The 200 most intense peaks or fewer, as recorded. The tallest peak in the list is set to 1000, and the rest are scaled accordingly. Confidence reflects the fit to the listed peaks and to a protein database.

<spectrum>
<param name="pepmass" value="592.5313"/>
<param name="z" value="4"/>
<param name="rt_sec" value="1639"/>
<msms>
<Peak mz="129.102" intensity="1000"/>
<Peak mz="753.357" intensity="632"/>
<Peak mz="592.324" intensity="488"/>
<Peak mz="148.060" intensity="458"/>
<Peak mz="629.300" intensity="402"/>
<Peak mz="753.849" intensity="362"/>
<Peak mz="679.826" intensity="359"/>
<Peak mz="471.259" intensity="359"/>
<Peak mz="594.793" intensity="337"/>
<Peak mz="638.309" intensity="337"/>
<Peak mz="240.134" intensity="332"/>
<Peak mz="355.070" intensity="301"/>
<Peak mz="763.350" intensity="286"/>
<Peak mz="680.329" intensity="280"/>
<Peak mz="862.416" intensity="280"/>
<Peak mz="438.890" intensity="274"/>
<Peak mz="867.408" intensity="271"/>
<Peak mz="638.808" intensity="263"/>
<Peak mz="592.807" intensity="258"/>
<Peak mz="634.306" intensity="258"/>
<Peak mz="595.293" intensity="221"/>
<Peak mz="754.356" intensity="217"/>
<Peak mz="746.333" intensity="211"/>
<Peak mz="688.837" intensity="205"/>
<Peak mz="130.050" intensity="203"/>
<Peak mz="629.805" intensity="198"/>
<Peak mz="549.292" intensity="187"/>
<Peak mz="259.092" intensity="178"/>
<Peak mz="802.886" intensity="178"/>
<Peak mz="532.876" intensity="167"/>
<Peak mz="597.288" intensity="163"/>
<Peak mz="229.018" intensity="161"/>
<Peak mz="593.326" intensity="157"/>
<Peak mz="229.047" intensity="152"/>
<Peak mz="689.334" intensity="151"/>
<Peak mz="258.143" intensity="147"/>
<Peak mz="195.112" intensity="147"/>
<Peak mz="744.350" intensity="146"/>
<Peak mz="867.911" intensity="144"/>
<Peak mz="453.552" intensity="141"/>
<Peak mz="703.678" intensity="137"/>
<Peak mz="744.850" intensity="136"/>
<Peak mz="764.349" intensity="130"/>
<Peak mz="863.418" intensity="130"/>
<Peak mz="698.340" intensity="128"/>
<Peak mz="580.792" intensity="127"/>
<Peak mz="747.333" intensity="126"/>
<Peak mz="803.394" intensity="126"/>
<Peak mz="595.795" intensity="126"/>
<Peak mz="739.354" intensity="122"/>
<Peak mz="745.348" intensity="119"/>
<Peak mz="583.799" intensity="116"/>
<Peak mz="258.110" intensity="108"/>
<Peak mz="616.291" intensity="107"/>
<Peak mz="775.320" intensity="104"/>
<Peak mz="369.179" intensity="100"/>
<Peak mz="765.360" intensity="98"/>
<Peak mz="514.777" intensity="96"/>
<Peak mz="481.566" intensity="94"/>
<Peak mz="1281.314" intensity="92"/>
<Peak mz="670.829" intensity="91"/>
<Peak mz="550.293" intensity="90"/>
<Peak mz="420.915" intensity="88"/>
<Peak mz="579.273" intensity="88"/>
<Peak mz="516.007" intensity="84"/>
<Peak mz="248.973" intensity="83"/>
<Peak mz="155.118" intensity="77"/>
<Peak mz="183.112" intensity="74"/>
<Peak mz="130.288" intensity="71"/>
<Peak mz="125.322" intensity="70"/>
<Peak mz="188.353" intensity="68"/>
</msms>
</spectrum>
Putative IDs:
#1 KEAAALGSRGSC(cam)STEVEKETQE, high, 90%
PTMs: carbamidomethylation on C12
Share of listed intensity explained: 54%
Bonds covered: 10 of 21
Source protein: V-type proton ATPase subunit G 1 (ATP6V1G1, O75348)
Fragment assignments: y1-H2O 130.05 | y1 148.06 | b2-H2O 240.13 | y2-H2O 258.11 | b2 258.14 | y2-NH3 259.09 | b5 471.26 | b11^2 514.78 | b12^2 594.79 | b12^2+i 595.29 | b12^2+2i 595.80 | y5-H2O 616.29 | b13-H2O^2 629.30 | b13-H2O^2+i 629.81 | y5 634.31 | b13^2 638.31 | b13^2+i 638.81 | b14-H2O^2 679.83 | b14-H2O^2+i 680.33 | b14^2 688.84 | b14^2+i 689.33 | b15-H2O^2 744.35 | b15-H2O^2+i 744.85 | b15-H2O^2+2i 745.35 | b15^2 753.36 | y6 763.35 | y6+i 764.35 | b16^2 802.89 | b16^2+i 803.39 | y7 862.42 | y7+i 863.42 | b17^2 867.41 | b17^2+i 867.91

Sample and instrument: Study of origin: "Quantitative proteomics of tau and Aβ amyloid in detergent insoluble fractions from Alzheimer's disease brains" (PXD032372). Origin (species): Homo sapiens. Sample details: material: frontal cortex; clinical group: Alzheimer's disease. Peptides were generated by digestion with Lys-N. Fragmentation was carried out by HCD, with Orbitrap Eclipse as the instrument.